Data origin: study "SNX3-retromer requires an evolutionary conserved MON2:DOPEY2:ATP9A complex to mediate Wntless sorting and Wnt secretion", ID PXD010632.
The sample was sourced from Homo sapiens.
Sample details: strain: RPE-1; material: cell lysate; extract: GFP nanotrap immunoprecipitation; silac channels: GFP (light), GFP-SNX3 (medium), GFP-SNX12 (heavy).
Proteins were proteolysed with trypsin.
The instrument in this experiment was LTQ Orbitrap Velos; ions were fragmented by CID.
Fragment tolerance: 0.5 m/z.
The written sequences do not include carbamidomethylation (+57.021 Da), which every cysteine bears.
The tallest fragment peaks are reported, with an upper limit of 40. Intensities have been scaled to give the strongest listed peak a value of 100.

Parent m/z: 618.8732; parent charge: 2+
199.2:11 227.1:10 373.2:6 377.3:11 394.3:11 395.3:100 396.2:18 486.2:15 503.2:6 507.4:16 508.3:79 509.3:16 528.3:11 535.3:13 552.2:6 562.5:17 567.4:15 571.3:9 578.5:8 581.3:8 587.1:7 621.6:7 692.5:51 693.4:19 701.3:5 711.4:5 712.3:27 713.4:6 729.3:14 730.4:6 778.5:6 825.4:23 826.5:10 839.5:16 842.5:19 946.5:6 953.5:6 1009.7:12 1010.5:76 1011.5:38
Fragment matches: 395.3 [y3]; 508.3 [y4]; 1010.5 [y9]; 692.5 [y6]; 1011.5 [y9 M+1]; 712.3 [b7-NH3]; 825.4 [b8-NH3]; 693.4 [y6 M+1]; 842.5 [b8]; 396.2 [y3 M+1]; 562.5 [y10++]; 509.3 [y4 M+1]; 839.5 [y7]; 729.3 [b7]; 528.3 [b5-NH3]; 199.2 [a2]; 377.3 [y3-H2O]; 826.5 [b8-NH3 M+1]; 227.1 [b2]; 621.6 [y5]; 730.4 [b7 M+1]; 953.5 [y8]; 713.4 [b7-NH3 M+1]; 701.3 [a7]; 711.4 [b7-H2O]
Matches:
1. LIGNM[+15.9949]ALLPIR[+10.0083]	99%
Molecular formula: C49[13C]6H99N11[15N]4O14S
Theoretical neutral mass: 1235.7299 Da
Precursor mass error: +1.5 ppm
Bonds covered: 8 of 10
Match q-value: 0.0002
Organism: Homo sapiens
Observed mass: 1235.732 Da